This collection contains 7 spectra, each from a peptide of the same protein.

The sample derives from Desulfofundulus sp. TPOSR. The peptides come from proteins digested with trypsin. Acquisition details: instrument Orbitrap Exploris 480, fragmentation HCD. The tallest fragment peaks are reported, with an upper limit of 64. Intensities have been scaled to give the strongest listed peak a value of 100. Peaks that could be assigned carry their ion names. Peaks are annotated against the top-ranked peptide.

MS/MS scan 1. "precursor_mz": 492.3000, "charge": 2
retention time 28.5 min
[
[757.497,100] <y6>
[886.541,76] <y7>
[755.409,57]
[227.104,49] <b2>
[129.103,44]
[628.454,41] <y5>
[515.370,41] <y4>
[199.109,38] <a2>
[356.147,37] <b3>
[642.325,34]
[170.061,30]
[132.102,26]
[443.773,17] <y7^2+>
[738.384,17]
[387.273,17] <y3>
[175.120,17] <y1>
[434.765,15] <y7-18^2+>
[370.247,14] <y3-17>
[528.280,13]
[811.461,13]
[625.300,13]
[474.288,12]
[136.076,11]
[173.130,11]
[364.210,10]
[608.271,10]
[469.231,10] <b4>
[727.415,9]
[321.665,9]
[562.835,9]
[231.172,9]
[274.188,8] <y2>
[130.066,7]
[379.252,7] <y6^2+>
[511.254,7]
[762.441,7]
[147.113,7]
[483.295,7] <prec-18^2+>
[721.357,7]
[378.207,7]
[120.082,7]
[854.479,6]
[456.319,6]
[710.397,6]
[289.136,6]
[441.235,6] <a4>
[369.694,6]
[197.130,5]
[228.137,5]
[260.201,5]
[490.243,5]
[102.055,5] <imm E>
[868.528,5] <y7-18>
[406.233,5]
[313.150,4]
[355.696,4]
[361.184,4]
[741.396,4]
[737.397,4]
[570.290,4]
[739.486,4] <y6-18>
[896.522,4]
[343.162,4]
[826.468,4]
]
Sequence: PEEIKLVR (confidence 0.99)

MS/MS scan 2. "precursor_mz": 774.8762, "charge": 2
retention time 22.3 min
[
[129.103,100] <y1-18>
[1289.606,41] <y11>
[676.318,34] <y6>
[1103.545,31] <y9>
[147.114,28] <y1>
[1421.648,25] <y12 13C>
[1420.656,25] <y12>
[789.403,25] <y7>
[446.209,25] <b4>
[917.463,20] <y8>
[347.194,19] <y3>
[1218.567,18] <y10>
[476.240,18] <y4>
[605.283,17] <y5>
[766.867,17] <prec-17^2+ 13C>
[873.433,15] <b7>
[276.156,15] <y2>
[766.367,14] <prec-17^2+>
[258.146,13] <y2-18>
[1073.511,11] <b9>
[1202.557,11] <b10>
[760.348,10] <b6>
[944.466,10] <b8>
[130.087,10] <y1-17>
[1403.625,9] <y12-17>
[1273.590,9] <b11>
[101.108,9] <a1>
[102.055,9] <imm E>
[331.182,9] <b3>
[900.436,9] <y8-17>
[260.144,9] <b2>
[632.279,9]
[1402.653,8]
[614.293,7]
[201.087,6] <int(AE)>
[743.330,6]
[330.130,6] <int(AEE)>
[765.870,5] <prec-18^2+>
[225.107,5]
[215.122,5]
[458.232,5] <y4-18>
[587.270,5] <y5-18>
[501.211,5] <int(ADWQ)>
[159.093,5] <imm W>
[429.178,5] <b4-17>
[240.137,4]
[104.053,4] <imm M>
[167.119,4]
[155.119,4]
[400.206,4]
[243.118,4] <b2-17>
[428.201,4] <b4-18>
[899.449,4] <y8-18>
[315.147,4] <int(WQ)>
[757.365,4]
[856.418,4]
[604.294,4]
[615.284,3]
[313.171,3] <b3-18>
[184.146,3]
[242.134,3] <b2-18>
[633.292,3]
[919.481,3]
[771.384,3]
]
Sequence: KMADWQIAEEAEK (confidence 0.99)

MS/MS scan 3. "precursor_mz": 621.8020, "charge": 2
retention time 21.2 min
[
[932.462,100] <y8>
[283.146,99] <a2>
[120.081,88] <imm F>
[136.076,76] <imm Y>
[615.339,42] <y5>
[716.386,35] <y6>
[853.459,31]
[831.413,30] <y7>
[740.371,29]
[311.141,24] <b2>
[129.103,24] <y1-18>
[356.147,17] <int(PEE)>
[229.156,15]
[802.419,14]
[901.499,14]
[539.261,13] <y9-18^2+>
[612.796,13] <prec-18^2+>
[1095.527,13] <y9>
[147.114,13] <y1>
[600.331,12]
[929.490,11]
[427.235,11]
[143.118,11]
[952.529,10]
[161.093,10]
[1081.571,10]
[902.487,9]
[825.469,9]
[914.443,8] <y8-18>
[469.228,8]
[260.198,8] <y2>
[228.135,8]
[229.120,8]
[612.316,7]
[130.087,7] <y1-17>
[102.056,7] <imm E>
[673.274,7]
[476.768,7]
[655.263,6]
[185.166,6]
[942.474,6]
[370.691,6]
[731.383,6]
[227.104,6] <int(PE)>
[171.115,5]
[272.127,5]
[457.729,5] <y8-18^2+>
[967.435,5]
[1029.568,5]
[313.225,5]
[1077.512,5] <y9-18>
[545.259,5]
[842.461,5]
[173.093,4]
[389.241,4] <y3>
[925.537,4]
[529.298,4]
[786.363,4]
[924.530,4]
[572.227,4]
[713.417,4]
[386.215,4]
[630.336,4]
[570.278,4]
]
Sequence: FYTDTPEEIK (confidence 0.99)

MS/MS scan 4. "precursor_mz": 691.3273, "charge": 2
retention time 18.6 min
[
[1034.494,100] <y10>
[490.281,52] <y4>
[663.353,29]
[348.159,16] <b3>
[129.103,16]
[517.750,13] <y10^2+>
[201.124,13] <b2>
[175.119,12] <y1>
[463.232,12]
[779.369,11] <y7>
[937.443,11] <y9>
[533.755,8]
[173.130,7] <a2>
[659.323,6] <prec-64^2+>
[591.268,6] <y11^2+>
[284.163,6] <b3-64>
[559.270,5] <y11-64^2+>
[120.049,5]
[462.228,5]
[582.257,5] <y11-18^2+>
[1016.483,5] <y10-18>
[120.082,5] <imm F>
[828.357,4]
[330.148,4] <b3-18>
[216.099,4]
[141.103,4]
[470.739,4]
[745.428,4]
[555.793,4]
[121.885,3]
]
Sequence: SLM(ox)PGTSSDPAFR (confidence 0.99)

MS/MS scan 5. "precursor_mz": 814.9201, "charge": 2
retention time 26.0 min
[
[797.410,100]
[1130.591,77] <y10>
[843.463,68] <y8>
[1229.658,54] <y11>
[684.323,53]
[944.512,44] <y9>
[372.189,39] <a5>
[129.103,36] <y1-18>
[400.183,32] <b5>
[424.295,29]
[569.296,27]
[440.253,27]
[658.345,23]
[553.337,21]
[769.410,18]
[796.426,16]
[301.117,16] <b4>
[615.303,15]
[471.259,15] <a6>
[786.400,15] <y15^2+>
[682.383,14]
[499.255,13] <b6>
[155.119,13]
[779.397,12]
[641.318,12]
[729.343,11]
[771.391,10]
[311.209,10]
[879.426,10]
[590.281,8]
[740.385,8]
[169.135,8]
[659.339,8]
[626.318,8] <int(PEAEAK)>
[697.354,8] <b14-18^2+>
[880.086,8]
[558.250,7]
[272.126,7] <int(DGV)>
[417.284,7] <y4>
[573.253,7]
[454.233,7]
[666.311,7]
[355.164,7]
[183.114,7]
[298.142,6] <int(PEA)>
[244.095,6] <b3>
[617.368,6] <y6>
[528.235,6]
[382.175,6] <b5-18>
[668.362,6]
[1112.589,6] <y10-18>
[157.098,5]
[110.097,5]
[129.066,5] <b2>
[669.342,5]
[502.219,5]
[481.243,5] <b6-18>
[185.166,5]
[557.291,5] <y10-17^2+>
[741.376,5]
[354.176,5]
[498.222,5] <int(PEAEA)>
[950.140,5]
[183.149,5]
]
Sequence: GADGVVWTPEAEAKAK (confidence 0.99)

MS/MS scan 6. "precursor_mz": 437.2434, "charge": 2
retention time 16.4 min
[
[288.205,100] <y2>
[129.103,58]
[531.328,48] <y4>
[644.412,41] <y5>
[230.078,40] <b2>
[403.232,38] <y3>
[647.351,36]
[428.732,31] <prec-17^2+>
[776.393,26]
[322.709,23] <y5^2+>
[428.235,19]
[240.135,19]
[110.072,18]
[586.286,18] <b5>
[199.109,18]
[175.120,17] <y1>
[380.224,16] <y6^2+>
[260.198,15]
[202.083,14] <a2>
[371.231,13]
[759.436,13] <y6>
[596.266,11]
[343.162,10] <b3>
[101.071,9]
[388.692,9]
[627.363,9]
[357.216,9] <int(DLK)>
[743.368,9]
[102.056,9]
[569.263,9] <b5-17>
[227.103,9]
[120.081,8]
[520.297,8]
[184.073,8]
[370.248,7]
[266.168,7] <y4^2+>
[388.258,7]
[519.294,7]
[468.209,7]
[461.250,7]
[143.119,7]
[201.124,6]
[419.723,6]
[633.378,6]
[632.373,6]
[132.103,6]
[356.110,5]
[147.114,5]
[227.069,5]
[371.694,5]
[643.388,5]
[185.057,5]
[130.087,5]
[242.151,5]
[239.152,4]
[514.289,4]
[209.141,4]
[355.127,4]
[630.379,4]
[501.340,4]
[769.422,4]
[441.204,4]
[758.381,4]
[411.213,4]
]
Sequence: NDLKDLR (confidence 0.90)

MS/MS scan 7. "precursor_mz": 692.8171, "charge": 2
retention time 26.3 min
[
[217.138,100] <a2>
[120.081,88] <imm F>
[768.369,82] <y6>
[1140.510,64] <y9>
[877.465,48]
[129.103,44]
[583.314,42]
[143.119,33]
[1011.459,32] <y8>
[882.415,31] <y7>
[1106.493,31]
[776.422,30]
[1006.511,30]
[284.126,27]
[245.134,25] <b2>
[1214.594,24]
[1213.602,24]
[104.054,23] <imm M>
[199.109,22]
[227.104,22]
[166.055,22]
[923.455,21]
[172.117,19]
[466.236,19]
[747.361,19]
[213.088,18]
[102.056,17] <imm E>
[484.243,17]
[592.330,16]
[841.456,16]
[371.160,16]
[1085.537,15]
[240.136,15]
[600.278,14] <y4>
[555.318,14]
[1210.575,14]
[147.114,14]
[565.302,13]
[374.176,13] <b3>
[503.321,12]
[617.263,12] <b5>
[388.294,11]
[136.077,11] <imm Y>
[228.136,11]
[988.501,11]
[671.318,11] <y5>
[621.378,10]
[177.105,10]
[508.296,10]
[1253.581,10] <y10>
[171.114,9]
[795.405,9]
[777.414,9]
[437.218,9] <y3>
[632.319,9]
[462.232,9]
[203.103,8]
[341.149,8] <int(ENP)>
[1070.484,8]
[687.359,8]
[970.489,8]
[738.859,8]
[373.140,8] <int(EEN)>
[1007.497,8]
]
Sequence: MIEENPAYRDF (confidence 0.99)

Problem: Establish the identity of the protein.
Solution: Formate--tetrahydrofolate ligase (fhs, A0A1M6DXT7, Desulfofundulus thermosubterraneus).

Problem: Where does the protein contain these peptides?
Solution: KMADWQIAEEAEK (7-19), NDLKDLR (231-237), FYTDTPEEIK (410-419), PEEIKLVR (415-422), GADGVVWTPEAEAKAK (485-500), MIEENPAYRDF (501-511), SLMPGTSSDPAFR (559-571).

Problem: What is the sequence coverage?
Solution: The sequence coverage is 73 of 586 residues, equal to 12%.